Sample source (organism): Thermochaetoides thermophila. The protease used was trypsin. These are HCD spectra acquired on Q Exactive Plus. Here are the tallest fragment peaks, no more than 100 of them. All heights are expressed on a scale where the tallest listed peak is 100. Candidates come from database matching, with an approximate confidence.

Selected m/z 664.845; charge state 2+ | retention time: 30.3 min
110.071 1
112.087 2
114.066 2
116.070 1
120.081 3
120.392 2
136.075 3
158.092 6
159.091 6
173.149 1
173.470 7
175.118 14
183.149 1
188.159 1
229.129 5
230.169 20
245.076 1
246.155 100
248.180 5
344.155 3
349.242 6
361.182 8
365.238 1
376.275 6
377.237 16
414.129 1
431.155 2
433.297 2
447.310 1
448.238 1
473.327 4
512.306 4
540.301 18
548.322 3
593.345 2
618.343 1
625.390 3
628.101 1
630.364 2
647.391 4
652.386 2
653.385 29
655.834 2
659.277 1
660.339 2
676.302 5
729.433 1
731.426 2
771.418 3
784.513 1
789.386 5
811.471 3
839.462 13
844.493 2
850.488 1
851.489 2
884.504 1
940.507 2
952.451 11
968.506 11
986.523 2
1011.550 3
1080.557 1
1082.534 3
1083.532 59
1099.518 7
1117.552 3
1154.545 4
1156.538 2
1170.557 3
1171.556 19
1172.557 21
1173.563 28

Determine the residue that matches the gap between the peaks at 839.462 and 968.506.
The step is 129.044; glutamate (E) has residue mass 129.043 and matches it.

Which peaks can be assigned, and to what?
{"175.12": "y(1) +R", "246.16": "y(2) +A", "361.18": "y(3) +D", "676.30": "y(5) +WE", "789.39": "y(6) +L", "952.45": "y(7) +Y", "377.24": "b(1) +(tmt)-F", "540.30": "b(2) +Y", "653.39": "b(3) +L", "839.46": "b(4) +W", "968.51": "b(5) +E", "1083.53": "b(6) +D", "158.09": "y(1)-17", "229.13": "y(2)-17", "344.16": "y(3)-17", "659.28": "y(5)-17", "349.24": "a(1)", "512.31": "a(2)", "625.39": "a(3)", "811.47": "a(4)", "940.51": "a(5)", "655.83": "p-18^2", "245.08": "int ED", "431.16": "int WED", "112.09": "imm(R-17)", "120.08": "imm(F)", "136.08": "imm(Y)", "159.09": "imm(W)", "230.17": "whole tag"}

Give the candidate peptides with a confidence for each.
(tmt)-FYLWEDAR (99%)

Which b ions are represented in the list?
b1, b2, b3, b4, b5 and b6.

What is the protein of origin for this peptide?
Large ribosomal subunit protein uL29m (CTHT_0029680, G0S8F3, Chaetomium thermophilum), residues 205 to 212.

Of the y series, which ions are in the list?
y1, y2, y3, y5, y6 and y7.